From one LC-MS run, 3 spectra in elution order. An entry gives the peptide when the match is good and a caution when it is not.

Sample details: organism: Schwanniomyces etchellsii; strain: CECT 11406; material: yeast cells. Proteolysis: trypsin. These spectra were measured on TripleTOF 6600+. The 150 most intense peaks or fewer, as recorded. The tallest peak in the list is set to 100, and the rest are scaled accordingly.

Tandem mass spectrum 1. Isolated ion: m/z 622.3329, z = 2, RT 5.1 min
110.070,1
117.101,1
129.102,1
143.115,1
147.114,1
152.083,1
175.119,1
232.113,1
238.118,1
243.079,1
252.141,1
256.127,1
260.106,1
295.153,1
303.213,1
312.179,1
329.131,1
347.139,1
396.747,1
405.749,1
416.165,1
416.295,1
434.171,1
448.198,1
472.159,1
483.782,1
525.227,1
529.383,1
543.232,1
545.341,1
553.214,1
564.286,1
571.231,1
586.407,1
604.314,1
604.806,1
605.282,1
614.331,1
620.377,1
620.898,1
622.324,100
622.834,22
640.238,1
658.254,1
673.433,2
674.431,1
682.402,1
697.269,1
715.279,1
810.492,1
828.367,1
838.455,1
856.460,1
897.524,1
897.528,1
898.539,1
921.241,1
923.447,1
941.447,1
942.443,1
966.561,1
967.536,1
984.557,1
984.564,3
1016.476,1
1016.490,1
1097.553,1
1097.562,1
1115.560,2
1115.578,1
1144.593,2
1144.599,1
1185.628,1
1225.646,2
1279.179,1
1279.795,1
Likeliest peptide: VC[+57.0215]SSHSGLIRK (0.99)
Modifications: carbamidomethylation on C2
Elemental formula: C51H90N18O16S
Theoretical neutral mass: 1242.6503 Da
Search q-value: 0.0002
Fragment matches: imm H = 110.07, y1-H2O = 129.10, y1 = 147.11, a2 = 232.11, b2 = 260.11, y2 = 303.21, b3-H2O = 329.13, b3 = 347.14, y7-H2O²⁺ = 396.75, y7²⁺ = 405.75, b4-H2O = 416.17, y3 = 416.30, b4 = 434.17, int. C[+57.0215]SSH = 472.16, y9-H2O²⁺ = 483.78, y4 = 529.38, a5 = 543.23, b5-H2O = 553.21, y10-NH3²⁺ = 564.29, b5 = 571.23, y5 = 586.41, b6 = 658.25, y6 = 673.43, y6 isotope = 674.43, b7-H2O = 697.27, b7 = 715.28, y7 = 810.49, b8 = 828.37, y8 = 897.53, y8 isotope = 898.54, b9-H2O = 923.45, b9 = 941.45, b9 isotope = 942.44, y9-H2O = 966.56, y9-NH3 = 967.54, y9 = 984.56, b10 = 1097.55, y10 = 1144.59

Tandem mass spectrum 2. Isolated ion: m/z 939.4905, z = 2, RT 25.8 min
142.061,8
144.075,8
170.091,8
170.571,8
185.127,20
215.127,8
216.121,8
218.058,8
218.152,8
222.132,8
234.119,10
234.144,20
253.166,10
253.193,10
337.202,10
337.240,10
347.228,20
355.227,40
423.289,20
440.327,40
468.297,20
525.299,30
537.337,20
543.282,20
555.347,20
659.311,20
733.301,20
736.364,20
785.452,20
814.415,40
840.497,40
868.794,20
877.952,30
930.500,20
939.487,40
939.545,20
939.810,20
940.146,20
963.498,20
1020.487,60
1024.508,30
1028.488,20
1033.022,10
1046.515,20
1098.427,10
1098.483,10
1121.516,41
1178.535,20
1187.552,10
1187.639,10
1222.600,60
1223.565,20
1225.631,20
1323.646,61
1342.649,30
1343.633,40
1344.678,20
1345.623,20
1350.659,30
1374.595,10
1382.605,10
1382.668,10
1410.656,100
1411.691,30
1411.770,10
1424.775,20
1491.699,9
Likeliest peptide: ALLGISTTTGDSEGDILSK (0.90)
Modifications: none
Elemental formula: C79H136N20O32
Theoretical neutral mass: 1876.9630 Da
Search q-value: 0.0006
Fragment matches: b2 = 185.13, y2 = 234.14, y3 = 347.23, b4 = 355.23, b6-H2O = 537.34, b6 = 555.35, b9-H2O = 840.50, precursor-H2O²⁺ = 930.50, precursor²⁺ = 939.49, y10 = 1020.49, y11 = 1121.52, y12 = 1222.60, y13 = 1323.65, y14 = 1410.66

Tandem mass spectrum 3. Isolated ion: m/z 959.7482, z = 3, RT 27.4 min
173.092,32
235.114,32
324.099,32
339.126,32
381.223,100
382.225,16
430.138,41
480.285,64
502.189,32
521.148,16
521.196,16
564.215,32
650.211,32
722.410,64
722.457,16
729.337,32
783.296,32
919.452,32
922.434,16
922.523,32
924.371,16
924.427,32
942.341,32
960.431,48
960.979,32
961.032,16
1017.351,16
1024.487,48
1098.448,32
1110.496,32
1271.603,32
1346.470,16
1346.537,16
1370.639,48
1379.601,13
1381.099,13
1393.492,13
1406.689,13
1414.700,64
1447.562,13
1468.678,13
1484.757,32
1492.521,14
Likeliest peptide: EASC[+57.0215]YGYEGFGGDANDDFTVEIVPHK (0.60)
Fragment matches: a2 = 173.09, y3 = 381.22, y3 isotope = 382.23, b4-H2O = 430.14, y4 = 480.29, b6-H2O = 650.21, y6 = 722.41, y17-NH3²⁺ = 922.43, y8 = 922.52, b8-H2O = 942.34, b9 = 1017.35, b13 = 1393.49, y13 = 1484.76